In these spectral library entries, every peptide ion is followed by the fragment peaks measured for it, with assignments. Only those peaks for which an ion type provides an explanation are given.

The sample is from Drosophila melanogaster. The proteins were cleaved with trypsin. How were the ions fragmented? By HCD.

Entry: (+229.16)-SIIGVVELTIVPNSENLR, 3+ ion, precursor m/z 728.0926
158.093 = 12 y1-NH3, 175.119 = 93 y1, 230.171 = 65 tag ion, 288.203 = 19 y2, 430.288 = 17 b2, 543.371 = 11 b3, 600.394 = 60 b4, 671.468 = 17 a5, 699.462 = 100 b5, 732.362 = 13 y6
798.533 = 45 b6, 829.419 = 99 y7, 927.576 = 47 b7, 928.485 = 35 y8, 1123.693 = 17 b9-H2O, 1142.618 = 17 y10
P(correct): 0.99

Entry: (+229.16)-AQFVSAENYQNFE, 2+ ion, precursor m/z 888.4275
120.081 = 83 F immonium, 136.076 = 100 Y immonium, 148.061 = 10 y1, 159.077 = 9 int SA, 201.087 = 11 int AE, 226.083 = 19 int EN-H2O, 230.170 = 25 tag ion, 234.124 = 33 int NF-CO, 243.109 = 9 int QN, 244.093 = 10 int EN
250.119 = 12 int NY-CO, 262.119 = 10 int NF, 273.212 = 7 a1, 278.114 = 5 int NY, 288.119 = 7 int SAE, 292.130 = 10 int YQ, 295.129 = 16 y2, 301.208 = 20 b1, 315.131 = 4 int AEN, 401.272 = 8 a2
406.174 = 4 int NYQ, 429.267 = 55 b2, 548.341 = 23 a3, 576.336 = 79 b3, 647.409 = 15 a4, 675.405 = 61 b4, 734.442 = 4 a5, 744.426 = 19 b5-H2O, 762.437 = 49 b5, 805.480 = 8 a6
815.463 = 11 b6-H2O, 833.474 = 28 b6, 934.522 = 9 a7, 962.517 = 36 b7, 963.520 = 38 b7 13C, 1048.566 = 5 a8, 1059.542 = 5 b8-NH3, 1076.560 = 29 b8
P(correct): 0.99

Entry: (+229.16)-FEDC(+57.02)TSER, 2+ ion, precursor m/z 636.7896
112.087 = 16 R-NH3 immonium, 120.081 = 16 F immonium, 157.109 = 8 y1-H2O, 158.093 = 22 y1-NH3, 175.119 = 91 y1, 230.170 = 100 tag ion, 506.283 = 12 b2, 621.309 = 40 b3, 652.272 = 39 y5, 781.341 = 8 b4
P(correct): 0.98